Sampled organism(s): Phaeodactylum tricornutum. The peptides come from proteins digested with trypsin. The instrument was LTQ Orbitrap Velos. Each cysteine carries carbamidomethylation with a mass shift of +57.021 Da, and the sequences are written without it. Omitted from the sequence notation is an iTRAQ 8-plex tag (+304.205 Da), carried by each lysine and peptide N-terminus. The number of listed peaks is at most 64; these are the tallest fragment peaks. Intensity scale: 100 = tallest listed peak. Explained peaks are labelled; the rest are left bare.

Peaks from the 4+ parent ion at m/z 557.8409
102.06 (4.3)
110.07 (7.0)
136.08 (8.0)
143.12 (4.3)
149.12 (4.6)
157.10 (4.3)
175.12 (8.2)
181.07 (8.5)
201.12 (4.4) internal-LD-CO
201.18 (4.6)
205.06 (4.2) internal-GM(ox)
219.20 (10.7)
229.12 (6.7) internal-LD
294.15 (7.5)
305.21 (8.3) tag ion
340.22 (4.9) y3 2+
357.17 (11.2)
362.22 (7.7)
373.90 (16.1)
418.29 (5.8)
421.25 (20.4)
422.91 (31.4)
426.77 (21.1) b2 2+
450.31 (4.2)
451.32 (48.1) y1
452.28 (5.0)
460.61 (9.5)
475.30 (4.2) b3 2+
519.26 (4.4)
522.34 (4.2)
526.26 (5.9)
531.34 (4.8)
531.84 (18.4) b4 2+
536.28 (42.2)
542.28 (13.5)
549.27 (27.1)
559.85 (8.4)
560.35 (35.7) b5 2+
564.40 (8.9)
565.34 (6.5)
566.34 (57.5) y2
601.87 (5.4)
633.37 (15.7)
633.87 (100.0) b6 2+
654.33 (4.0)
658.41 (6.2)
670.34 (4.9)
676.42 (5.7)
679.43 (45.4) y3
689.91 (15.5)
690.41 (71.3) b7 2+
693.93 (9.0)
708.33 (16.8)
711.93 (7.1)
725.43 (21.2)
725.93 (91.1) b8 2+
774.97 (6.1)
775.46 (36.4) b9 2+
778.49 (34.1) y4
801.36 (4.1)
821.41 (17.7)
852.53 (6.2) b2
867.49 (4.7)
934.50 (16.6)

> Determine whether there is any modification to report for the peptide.
Yes. To report: oxidation on M6.

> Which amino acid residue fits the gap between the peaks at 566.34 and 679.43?
Measured gap 113.09 versus residue mass 113.08: a match to leucine or isoleucine (L/I).

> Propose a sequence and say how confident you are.
KDPIGM(ox)LAVLDK (prob. 0.99)

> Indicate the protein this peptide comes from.
Uncharacterized protein (PTTT1_LOCUS36871, A0A8J9THU3), residues 72 to 83.

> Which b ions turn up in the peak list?
b2, b3, b4, b5, b6, b7, b8 and b9.

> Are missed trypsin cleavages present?
Uncut after K1; total 1.